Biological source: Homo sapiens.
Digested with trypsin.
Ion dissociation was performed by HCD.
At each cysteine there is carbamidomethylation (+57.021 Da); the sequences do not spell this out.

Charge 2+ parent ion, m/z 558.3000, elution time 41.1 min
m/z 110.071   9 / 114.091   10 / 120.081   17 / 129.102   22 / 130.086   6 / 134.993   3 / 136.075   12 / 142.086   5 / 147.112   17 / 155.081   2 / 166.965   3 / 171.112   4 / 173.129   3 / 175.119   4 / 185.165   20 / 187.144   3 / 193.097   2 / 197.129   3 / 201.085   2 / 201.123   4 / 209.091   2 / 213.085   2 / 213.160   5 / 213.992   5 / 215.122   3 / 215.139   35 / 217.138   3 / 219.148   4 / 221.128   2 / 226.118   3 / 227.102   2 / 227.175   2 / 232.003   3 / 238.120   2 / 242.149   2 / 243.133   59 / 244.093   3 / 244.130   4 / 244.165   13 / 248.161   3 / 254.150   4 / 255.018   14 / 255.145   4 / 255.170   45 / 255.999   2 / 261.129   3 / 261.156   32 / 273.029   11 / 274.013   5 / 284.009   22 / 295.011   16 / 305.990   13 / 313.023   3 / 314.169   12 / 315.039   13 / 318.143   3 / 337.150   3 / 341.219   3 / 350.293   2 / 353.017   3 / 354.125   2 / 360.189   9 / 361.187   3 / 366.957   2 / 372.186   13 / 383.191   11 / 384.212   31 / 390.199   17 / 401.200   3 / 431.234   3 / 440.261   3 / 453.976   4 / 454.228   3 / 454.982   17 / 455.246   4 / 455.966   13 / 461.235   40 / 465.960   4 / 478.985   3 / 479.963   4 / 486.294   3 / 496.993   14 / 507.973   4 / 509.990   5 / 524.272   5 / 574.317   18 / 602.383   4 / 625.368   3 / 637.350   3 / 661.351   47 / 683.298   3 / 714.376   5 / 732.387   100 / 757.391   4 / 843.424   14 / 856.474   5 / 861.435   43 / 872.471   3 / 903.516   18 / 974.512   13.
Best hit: (+42.01)-VLEASIAENK - near certain
Modifications: acetylation on the N-terminus; Theoretical neutral mass: 1114.5870 Da; Cleavages seen: 9 of 9; Species: Homo sapiens; Measured neutral mass: 1114.585 Da
Interpreted peaks:
732.387,y7
243.133,int. LE
661.351,y6
255.170,b2
861.435,y8
461.235,y4
215.139,int. LE-CO
261.156,y2
384.212,b3
129.102,y1-H2O
574.317,y5
147.112,y1
390.199,y3
843.424,y8-H2O
372.186,y3-H2O
974.512,y9
314.169,int. LEA
114.091,a1
130.086,y1-NH3
142.086,b1
714.376,y7-H2O
524.272,b5-H2O
201.123,int. SI
455.246,b4
244.130,y2-NH3
173.129,int. SI-CO
637.350,b6-H2O
401.200,int. LEAS
244.093,int. EN
227.175,a2
201.085,int. EA